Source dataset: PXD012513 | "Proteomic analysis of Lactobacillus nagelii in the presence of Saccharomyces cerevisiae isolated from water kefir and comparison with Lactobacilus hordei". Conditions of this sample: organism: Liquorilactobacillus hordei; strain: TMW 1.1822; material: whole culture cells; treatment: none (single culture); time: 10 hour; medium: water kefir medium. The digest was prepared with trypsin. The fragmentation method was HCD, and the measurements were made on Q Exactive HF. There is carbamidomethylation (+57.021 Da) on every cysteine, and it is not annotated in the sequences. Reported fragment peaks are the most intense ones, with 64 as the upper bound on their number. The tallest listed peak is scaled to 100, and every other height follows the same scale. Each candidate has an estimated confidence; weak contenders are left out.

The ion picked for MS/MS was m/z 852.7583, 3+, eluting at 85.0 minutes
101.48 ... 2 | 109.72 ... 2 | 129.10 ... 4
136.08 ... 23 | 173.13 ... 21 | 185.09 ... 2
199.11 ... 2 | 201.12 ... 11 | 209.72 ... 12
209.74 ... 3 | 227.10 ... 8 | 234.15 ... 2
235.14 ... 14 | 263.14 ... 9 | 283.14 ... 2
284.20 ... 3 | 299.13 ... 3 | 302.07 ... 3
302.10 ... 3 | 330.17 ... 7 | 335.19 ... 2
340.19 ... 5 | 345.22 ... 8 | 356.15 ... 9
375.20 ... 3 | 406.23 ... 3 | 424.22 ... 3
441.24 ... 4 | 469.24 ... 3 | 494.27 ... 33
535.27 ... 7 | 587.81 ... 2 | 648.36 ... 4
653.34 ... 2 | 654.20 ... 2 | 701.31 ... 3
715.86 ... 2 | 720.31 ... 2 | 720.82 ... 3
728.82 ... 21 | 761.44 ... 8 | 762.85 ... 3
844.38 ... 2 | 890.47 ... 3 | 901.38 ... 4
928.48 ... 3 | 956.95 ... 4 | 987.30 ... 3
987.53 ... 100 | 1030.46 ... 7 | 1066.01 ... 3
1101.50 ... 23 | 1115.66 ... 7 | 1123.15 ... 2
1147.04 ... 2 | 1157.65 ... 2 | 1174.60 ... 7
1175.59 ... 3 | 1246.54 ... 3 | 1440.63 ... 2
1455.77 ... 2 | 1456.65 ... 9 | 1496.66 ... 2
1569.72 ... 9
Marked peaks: y2 = 234.15, y3 = 335.19, y4 = 406.23, y5 = 535.27, y6 = 648.36, y7 = 761.44, y8 = 890.47, y9 = 987.53, y9(2+) = 494.27, y11 = 1157.65, y14 = 1455.77, b2 = 201.12, b3 = 330.17, b9 = 1030.46, b10 = 1101.50, b14 = 1456.65, b14(2+) = 728.82, b15 = 1569.72, y1-H2O = 129.10, b14-NH3(2+) = 720.31, a2 = 173.13, PS internal = 185.09, PE-CO internal = 199.11, PE internal = 227.10, PSN internal = 299.13, IPE internal = 340.19, PSNG internal = 356.15, PSNGI internal = 469.24, imm. Y = 136.08
Potential peptides:
1) SIEANQSHYAPSNGIPELLEATSK [99%]
Modified residues: none; Calculated mass: 2555.2504 Da; Matched intensity: 72%; Bonds covered: 14 of 23; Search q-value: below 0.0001; From protein: Aminotransferase (BSQ49_02385, A0A3Q8CLB4)